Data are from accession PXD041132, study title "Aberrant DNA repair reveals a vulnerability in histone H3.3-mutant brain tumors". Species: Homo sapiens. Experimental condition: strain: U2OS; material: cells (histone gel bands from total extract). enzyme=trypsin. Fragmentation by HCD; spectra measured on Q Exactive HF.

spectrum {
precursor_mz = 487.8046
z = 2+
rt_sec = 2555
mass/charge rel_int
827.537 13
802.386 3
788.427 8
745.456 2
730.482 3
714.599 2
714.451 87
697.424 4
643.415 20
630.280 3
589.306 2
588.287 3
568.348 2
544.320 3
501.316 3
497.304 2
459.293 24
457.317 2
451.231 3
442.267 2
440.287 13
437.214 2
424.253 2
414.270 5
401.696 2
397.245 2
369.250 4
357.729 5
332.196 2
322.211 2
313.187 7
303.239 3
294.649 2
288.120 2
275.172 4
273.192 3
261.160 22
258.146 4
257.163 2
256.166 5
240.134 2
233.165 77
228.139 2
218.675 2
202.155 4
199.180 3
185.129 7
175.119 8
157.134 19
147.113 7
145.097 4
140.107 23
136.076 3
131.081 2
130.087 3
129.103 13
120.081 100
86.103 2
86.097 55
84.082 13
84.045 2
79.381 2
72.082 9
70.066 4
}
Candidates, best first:
- FLAK[+56.0262]K[+56.0262]QK, fairly confident, 90%
Mods: propionylation on K4 and propionylation on K5
Calculated mass: 973.5961 Da
Precursor error: -1.4 ppm
Explained intensity: 80%
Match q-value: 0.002
Measured neutral mass: 973.595 Da
Residues whose order the peaks leave open: none
Annotation:
immonium Q-NH3: 84.045
immonium K-NH3: 84.082
immonium L/I: 86.097
immonium F: 120.081
y1-H2O: 129.103
y1-NH3: 130.087
y1: 147.113
internal-LA-CO: 157.134
internal-LA: 185.129
a2: 233.165
internal-AK[+56.0262]: 256.166
y2-H2O: 257.163
y2-NH3: 258.146
b2: 261.160
y2: 275.172
internal-K[+56.0262]Q: 313.187
y4^2+: 322.211
b3: 332.196
y5^2+: 357.729
internal-K[+56.0262]K[+56.0262]: 369.250
y6^2+: 414.270
internal-AK[+56.0262]K[+56.0262]: 440.287
y3-NH3: 442.267
y3: 459.293
internal-AK[+56.0262]K[+56.0262]Q: 568.348
y4: 643.415
y5-NH3: 697.424
y5: 714.451
y6: 827.537